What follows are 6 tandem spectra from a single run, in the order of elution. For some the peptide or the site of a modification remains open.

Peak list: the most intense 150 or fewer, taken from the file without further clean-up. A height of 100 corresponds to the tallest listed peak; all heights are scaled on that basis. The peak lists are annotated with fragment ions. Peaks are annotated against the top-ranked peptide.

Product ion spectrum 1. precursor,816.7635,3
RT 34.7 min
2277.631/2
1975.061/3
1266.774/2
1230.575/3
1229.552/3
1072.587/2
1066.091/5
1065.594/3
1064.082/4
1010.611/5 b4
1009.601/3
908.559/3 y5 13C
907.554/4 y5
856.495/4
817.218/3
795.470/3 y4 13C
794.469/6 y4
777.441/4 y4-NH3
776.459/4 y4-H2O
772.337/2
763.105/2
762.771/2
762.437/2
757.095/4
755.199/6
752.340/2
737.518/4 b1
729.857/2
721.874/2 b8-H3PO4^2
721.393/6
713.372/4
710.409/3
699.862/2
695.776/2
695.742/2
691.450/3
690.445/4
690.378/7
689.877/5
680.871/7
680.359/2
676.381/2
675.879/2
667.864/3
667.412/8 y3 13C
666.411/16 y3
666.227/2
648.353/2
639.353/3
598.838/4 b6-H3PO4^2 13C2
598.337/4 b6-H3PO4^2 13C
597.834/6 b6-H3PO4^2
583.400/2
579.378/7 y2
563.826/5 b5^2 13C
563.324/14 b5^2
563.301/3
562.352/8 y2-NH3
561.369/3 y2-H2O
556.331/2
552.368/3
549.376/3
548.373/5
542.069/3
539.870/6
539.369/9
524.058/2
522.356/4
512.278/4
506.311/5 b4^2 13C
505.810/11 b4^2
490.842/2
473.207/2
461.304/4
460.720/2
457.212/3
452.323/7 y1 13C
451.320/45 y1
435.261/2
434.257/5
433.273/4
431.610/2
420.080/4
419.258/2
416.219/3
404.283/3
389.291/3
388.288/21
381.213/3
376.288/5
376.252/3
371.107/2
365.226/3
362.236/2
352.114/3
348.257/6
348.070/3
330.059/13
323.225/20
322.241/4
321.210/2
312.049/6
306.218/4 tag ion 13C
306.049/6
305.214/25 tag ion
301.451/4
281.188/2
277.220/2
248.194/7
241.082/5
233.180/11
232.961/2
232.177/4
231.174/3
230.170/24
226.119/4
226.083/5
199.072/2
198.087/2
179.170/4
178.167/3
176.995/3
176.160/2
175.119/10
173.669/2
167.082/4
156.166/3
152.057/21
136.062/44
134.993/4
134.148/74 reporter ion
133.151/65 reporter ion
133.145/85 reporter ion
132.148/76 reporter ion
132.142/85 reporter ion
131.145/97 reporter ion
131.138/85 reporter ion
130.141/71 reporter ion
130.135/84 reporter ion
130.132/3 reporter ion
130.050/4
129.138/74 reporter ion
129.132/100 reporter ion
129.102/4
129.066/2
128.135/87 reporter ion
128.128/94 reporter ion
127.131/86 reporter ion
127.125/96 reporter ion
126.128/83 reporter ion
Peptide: (+304.21)-K(+304.21)GTDDS(+79.97)M(+15.99)TLQSQK(+304.21) selected as M+1 (prob. 85%); (+304.21)-K(+304.21)GTDDSM(+15.99)T(+79.97)LQSQK(+304.21) selected as M+1 (prob. 10%)
Localization is not certain.

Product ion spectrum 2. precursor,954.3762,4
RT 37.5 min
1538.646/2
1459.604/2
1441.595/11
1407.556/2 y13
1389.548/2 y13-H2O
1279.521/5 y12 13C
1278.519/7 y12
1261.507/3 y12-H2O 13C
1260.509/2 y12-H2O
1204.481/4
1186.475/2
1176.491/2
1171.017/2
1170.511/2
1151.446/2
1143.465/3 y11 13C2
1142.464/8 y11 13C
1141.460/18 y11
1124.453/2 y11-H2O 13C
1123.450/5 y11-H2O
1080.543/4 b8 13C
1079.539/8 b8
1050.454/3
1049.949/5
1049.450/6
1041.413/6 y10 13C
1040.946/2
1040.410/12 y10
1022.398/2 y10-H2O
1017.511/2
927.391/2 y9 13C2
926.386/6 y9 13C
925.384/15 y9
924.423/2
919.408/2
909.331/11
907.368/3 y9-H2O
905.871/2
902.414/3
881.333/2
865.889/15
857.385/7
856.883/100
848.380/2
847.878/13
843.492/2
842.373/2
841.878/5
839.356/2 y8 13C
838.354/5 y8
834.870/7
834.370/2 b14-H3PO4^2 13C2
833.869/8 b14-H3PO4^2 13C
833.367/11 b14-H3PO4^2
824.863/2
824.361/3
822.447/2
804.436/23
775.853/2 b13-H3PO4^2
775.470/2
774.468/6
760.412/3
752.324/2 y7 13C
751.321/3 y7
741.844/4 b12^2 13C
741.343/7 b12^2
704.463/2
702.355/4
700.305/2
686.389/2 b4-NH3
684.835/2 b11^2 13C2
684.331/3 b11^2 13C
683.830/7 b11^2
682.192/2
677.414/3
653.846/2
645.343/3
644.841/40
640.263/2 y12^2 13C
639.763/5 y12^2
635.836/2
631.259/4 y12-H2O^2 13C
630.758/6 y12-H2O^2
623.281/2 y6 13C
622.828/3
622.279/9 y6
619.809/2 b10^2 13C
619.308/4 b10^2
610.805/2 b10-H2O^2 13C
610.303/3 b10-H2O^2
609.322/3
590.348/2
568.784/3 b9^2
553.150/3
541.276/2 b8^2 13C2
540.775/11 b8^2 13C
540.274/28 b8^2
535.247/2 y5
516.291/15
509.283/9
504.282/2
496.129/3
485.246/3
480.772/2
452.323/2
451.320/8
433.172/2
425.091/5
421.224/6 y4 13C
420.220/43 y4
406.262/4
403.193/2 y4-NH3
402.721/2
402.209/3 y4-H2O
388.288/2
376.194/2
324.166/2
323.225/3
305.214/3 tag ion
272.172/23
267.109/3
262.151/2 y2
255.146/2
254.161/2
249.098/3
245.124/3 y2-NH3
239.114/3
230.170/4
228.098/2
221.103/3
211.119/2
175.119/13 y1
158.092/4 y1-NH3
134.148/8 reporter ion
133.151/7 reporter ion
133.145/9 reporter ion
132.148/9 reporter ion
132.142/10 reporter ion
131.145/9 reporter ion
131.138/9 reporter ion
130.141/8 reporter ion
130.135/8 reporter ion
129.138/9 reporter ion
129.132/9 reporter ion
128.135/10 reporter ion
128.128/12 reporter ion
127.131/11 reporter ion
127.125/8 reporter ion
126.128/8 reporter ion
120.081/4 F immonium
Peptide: (+304.21)-RNAGSSSDGTEDS(+79.97)DFS(+79.97)TDLEHTDSSESDGTSR selected as M+1 (prob. 45%); (+304.21)-RNAGSSSDGTEDS(+79.97)DFST(+79.97)DLEHTDSSESDGTSR selected as M+1 (prob. 45%)
Localization is not certain.

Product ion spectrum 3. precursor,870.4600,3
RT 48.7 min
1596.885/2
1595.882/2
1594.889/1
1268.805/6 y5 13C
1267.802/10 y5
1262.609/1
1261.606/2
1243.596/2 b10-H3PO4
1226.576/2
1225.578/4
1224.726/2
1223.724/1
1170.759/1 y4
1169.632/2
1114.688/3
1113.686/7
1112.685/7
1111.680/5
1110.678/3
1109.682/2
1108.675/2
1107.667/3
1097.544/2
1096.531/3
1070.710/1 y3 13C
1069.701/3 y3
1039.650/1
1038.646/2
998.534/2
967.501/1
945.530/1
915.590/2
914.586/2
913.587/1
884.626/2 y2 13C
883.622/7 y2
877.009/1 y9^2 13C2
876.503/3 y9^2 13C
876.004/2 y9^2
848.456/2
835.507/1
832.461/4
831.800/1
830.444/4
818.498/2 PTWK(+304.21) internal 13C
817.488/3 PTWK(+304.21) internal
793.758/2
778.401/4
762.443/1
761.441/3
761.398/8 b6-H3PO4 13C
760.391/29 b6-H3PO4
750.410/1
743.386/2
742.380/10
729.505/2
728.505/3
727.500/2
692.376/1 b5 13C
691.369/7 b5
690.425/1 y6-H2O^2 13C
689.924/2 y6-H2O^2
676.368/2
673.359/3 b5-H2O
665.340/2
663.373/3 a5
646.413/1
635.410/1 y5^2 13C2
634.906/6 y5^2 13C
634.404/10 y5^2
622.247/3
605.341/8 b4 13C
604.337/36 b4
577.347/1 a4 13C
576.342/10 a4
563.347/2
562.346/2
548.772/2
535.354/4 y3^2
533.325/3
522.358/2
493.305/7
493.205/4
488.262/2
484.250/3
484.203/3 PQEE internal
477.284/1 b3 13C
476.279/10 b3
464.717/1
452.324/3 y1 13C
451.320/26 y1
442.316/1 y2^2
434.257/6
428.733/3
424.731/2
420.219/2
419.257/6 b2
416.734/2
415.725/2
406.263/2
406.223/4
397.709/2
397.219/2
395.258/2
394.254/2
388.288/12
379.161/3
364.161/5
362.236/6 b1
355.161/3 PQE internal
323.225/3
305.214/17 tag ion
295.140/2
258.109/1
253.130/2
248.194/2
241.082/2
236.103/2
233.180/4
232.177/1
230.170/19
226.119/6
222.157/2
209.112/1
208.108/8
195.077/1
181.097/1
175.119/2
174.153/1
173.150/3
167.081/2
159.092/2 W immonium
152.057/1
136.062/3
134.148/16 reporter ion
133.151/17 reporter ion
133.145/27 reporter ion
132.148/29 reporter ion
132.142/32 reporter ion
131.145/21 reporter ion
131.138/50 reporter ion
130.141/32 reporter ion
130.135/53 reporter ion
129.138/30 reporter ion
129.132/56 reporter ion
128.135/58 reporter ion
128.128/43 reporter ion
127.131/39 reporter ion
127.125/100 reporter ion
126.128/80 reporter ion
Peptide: (+304.21)-GGGQSS(+79.97)PQEEPTWK(+304.21)K(+304.21) selected as M+1 (prob. 99%)

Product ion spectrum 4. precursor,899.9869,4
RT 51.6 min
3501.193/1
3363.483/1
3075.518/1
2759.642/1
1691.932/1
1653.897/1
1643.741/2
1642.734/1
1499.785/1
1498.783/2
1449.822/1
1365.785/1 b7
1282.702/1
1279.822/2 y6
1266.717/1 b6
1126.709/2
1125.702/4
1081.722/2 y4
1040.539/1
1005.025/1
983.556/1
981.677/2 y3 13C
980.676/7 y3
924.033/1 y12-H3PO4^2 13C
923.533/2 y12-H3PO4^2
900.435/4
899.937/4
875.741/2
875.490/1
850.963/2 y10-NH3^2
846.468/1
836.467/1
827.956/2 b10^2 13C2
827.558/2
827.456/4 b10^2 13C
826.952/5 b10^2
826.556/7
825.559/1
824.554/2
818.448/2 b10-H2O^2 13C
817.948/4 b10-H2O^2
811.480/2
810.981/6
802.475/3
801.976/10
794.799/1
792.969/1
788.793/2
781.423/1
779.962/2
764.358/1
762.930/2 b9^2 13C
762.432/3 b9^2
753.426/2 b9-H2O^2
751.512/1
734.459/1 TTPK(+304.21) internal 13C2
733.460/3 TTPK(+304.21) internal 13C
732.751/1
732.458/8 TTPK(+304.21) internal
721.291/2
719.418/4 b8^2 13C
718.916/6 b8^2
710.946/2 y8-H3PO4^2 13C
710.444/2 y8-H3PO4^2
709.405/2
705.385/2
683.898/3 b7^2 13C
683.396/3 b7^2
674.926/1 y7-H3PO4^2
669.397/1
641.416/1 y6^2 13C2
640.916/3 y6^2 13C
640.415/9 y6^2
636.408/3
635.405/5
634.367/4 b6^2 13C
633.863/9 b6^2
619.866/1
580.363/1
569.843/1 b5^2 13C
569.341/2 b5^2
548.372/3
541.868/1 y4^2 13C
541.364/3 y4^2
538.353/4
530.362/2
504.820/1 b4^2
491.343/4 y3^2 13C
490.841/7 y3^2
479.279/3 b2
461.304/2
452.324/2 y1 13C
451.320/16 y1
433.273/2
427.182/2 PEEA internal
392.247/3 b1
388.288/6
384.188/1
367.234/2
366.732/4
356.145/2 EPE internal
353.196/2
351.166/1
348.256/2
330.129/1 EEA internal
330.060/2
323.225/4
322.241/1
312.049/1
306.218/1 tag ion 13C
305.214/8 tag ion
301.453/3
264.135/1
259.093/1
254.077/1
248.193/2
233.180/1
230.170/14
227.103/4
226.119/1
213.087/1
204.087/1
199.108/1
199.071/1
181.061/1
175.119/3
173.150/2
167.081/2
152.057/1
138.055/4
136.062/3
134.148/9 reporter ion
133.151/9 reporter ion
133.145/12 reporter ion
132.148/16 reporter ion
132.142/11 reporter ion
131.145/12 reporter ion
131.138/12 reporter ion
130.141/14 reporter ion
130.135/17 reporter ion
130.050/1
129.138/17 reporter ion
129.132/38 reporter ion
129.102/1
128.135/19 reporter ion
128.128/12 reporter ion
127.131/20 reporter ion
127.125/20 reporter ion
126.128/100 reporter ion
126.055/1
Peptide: (+304.21)-SSPK(+304.21)EEVASEPEEAAS(+79.97)PTTPK(+304.21)K(+304.21) selected as M+1 (prob. 99%)

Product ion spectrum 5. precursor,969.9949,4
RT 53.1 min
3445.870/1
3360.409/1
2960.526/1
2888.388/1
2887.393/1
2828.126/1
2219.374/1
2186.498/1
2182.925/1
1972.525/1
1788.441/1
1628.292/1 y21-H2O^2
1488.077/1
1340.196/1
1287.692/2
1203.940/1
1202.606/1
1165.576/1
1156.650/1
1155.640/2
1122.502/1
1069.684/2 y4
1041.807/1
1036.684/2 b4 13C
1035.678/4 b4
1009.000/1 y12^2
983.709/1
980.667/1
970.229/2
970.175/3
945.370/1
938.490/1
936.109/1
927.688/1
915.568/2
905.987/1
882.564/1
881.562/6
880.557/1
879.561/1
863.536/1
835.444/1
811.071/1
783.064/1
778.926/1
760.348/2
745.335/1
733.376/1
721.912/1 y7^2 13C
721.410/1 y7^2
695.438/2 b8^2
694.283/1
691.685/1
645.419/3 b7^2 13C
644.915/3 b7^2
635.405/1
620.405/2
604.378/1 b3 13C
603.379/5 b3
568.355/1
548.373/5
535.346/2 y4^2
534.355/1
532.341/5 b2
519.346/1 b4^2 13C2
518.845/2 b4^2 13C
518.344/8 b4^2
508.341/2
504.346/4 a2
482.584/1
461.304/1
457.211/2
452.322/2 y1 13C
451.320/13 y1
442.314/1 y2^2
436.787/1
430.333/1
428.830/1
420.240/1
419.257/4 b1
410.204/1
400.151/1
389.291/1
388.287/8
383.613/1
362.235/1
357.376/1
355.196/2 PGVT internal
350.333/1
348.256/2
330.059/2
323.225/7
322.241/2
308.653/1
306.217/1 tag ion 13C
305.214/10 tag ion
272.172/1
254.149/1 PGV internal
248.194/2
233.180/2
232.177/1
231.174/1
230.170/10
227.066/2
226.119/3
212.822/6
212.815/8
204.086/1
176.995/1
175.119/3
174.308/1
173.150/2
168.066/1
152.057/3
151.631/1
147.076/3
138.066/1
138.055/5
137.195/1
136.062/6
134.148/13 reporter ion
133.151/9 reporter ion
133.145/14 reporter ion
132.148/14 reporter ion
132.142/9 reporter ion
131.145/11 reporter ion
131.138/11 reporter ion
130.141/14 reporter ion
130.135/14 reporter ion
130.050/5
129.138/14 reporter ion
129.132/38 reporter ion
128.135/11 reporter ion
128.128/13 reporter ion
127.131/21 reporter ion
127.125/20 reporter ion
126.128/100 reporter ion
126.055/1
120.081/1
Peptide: (+304.21)-NLAK(+304.21)PGVTS(+79.97)TSDSEDEDDQEGEK(+304.21)K(+304.21) selected as M+1 (prob. 35%); (+304.21)-NLAK(+304.21)PGVTSTS(+79.97)DSEDEDDQEGEK(+304.21)K(+304.21) selected as M+1 (prob. 30%); (+304.21)-NLAK(+304.21)PGVTST(+79.97)SDSEDEDDQEGEK(+304.21)K(+304.21) selected as M+1 (prob. 25%); (+304.21)-NLAK(+304.21)PGVTSTSDS(+79.97)EDEDDQEGEK(+304.21)K(+304.21) selected as M+1 (prob. 5%)
Localization is not certain.

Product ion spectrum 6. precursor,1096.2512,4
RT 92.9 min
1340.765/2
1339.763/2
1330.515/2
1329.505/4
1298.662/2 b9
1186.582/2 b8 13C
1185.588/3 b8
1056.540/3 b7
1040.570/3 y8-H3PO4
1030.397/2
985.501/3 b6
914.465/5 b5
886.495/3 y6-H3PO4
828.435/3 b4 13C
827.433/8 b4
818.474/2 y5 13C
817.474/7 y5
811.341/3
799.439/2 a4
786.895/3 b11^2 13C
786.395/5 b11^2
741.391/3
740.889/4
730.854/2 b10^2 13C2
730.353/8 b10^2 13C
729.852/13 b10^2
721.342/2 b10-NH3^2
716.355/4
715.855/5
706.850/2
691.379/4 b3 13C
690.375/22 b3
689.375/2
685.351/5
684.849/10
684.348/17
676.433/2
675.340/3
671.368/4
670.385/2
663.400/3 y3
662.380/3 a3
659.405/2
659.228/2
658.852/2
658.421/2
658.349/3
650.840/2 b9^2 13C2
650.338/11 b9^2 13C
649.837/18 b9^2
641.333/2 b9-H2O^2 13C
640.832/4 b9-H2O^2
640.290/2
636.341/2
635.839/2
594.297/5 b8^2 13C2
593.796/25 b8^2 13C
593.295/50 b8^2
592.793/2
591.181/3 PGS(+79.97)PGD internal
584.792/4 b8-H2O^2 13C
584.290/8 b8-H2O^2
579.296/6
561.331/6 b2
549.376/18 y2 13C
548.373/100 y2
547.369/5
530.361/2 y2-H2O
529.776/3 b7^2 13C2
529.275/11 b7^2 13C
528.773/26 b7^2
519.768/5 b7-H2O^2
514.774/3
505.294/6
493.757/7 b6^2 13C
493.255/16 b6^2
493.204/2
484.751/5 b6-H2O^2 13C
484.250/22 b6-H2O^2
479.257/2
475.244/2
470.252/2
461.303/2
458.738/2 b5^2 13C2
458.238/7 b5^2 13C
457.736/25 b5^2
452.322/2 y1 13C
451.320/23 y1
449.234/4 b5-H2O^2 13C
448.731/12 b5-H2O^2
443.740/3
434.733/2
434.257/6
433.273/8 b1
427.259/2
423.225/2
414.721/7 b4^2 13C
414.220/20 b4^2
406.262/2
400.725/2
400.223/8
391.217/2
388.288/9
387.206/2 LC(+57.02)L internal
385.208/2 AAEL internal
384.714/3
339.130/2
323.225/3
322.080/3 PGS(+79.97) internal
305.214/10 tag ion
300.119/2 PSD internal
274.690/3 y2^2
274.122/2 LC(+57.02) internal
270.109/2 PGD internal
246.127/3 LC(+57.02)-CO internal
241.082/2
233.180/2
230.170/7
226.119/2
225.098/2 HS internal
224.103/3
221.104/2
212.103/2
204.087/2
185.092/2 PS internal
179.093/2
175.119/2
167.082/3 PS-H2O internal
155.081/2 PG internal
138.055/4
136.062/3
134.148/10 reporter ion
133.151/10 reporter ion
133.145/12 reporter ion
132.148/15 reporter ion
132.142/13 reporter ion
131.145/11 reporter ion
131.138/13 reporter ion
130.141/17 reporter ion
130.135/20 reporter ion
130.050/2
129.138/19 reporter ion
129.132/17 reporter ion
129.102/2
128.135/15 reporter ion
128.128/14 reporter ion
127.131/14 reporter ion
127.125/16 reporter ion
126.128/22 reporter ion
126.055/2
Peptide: (+304.21)-QQEHSAAELC(+57.02)LLETPSDITC(+57.02)HMEEEPGS(+79.97)PGDPK(+304.21) selected as M+1 (prob. 85%); (+304.21)-QQEHSAAELC(+57.02)LLET(+79.97)PSDITC(+57.02)HMEEEPGSPGDPK(+304.21) selected as M+1 (prob. 5%)
Localization is not certain.

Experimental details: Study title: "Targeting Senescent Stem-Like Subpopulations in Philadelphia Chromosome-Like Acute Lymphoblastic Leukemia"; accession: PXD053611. The material is from Mus musculus. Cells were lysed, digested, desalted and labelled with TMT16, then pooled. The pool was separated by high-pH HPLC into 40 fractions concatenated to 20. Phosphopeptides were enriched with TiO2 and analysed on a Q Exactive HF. Recorded for this sample: run type: fraction series; material: leukemia cells from xenograft; health: CRLF2-rearranged Ph-like B-cell acute lymphoblastic leukemia; treatment: ruxolitinib in vivo; extract: TiO2 phosphopeptide enrichment; mixed channels: ruxolitinib 0, 3, 7, 28, 56 days in two xenograft models; fraction: 2. Cleavage enzyme: trypsin. Run on Q Exactive HF, fragmented with HCD.